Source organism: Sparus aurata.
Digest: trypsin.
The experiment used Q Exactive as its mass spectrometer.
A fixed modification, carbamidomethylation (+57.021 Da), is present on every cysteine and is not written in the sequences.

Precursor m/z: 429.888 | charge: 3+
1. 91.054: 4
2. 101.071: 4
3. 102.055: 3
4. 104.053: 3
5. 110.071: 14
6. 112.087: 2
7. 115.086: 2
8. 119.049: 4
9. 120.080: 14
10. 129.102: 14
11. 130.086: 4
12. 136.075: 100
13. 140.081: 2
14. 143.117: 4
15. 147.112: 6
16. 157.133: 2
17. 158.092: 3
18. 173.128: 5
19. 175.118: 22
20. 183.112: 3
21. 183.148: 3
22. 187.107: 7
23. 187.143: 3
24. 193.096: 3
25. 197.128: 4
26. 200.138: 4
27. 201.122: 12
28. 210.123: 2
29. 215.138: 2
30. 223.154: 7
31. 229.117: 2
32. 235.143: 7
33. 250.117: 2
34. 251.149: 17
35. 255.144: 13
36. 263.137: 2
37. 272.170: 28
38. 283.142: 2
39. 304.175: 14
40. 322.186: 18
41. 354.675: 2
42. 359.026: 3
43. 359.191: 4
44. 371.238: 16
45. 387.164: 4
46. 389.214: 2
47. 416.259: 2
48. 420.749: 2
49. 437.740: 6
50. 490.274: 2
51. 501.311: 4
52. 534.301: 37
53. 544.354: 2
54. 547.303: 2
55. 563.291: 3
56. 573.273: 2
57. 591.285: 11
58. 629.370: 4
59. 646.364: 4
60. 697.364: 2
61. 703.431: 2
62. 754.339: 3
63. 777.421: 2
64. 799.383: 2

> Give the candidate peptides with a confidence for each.
HLAPDGYYVPR, probability 0.99

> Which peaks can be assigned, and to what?
175.118 [y1] | 272.170 [y2] | 371.238 [y3] | 534.301 [y4] | 697.364 [y5] | 251.149 [b2] | 322.186 [b3] | 210.123 [b4^2] | 591.285 [b6] | 158.092 [y1-NH3] | 255.144 [y2-NH3] | 304.175 [b3-H2O] | 573.273 [b6-H2O] | 223.154 [a2] | 563.291 [a6] | 197.128 [int VP] | 235.143 [int YV-CO] | 263.137 [int YV] | 110.071 [imm(H)] | 112.087 [imm(R-NH3)] | 136.075 [imm(Y)]